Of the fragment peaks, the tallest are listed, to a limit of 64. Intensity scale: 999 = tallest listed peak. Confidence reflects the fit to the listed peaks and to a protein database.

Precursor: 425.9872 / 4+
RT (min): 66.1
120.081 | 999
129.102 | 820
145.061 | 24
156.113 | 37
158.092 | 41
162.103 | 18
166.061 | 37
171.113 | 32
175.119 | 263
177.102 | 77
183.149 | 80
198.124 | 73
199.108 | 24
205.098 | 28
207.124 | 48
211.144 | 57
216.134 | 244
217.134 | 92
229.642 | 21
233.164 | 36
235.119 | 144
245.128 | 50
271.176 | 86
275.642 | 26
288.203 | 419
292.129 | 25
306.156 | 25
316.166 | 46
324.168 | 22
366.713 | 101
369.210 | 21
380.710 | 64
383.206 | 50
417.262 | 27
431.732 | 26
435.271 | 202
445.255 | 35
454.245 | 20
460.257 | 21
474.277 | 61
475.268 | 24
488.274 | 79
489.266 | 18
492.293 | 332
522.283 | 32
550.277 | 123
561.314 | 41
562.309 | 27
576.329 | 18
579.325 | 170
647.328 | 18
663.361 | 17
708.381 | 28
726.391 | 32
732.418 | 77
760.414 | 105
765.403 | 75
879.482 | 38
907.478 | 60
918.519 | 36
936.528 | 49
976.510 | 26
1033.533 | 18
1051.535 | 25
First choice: SKPFAPHPLFSGFIR (high)
Modifications: none | Formula: C83H121N21O18 | Calculated mass: 1699.9198 Da | Precursor error: -0.1 ppm | Matched intensity: 70% | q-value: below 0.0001 | From protein: CTP synthase (pyrG, Q1DDB7) | Taxon: Myxococcus xanthus
Assigned peaks: immonium F 120.081 | internal SG 145.061 | y1-NH3 158.092 | y1 175.119 | internal GF-CO 177.102 | internal PL-CO 183.149 | b2-H2O 198.124 | b2-NH3 199.108 | internal GF 205.098 | internal PH-CO 207.124 | internal PL 211.144 | b2 216.134 | internal PF-CO 217.134 | internal PH 235.119 | internal PF 245.128 | y2-NH3 271.176 | y2 288.203 | internal FSG 292.129 | internal APH 306.156 | internal PFA 316.166 | b7 2+ 383.206 | y3-H2O 417.262 | b8 2+ 431.732 | y3 435.271 | internal PHPL 445.255 | b4 460.257 | y4-NH3 475.268 | b9 2+ 488.274 | y4 492.293 | internal PFAPH 550.277 | y5-H2O 561.314 | y5 579.325 | internal PFAPHP 647.328 | y6-H2O 708.381 | y6 726.391 | b7 765.403 | y8-H2O 918.519 | y8 936.528

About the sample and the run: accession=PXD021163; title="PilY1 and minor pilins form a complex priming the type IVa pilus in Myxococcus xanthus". The sample material stems from Myxococcus xanthus DK 1622. Sample conditions: strain: DK1622 derivative. Protease used: trypsin. Measured on Q Exactive.